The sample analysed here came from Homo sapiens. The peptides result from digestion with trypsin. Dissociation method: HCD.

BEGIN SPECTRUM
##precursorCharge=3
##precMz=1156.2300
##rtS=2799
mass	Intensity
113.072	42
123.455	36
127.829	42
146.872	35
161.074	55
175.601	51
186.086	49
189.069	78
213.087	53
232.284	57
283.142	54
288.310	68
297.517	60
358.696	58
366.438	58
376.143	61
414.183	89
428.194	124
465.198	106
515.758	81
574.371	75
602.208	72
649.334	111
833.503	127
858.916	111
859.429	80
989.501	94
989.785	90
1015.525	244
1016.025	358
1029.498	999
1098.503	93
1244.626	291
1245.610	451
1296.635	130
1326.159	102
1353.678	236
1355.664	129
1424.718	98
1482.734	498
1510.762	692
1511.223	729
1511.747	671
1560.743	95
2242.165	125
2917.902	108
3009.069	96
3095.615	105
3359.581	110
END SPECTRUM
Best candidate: GMASVGPQSYGGGMRPPPNSLAGPGLPAMNMGPGVR as its M+1 isotope - 65%; or GMASVGPQ(+0.98)SYGGGMRPPPNSLAGPGLPAMNMGPGVR - 25%
The 1 Da shift has two readings: isotope or deamidation.
Protein: Single-stranded DNA-binding protein 4 (SSBP4, Q9BWG4)
Taxon: Homo sapiens
Neutral mass: 3465.668 Da (M+1 peak)
Peaks accounted for for the first candidate: y10+ (1029.498); y14+ (1353.678); y15+ (1424.718); y21++ (1015.525); y26++ (1244.626); y27++ (1326.159); b2+ (189.069); b5-H2O+ (428.194); a2+ (161.074); GPQ internal (283.142); PAMN internal (414.183); y21++ isotope (1016.025)